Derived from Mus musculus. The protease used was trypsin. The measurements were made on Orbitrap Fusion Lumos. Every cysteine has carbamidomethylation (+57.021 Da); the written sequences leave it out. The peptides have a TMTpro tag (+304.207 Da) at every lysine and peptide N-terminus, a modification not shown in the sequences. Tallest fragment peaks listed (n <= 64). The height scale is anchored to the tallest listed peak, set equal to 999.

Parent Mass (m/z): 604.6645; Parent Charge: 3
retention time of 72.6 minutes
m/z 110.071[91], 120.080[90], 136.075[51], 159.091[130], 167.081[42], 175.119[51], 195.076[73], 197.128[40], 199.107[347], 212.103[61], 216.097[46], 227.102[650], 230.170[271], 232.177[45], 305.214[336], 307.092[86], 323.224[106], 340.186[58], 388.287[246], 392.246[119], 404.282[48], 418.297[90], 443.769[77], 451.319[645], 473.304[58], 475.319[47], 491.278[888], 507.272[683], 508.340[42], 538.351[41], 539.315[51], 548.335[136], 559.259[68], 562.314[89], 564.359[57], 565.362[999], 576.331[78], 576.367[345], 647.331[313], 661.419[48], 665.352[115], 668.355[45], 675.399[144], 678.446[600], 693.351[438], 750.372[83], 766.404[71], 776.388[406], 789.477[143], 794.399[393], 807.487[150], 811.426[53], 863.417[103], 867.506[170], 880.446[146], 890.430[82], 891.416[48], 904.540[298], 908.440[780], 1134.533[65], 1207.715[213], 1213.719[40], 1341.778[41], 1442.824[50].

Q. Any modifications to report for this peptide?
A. No, there is none to report.

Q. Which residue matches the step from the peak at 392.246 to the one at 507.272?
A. The observed gap, 115.026, agrees with the residue mass of aspartate (D), 115.027.

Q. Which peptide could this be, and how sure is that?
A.
- SDWTNPEINK [high, 99%]

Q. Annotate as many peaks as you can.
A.
451.319  y1
565.362  y2
678.446  y3
807.487  y4
904.540  y5
392.246  b1
507.272  b2
693.351  b3
794.399  b4
908.440  b5
1134.533  b7
548.335  y2-NH3
661.419  y3-NH3
789.477  y4-H2O
443.769  y5-H2O 2+
776.388  b4-H2O
890.430  b5-H2O
891.416  b5-NH3
665.352  a3
766.404  a4
880.446  a5
199.107  int. PE-CO
212.103  int. NP
216.097  int. TN
227.102  int. PE
340.186  int. PEI
159.091  Imm-W
305.214  intact tag

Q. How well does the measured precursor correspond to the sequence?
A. Compared with the calculated m/z (604.6643), the error amounts to +0.3 ppm.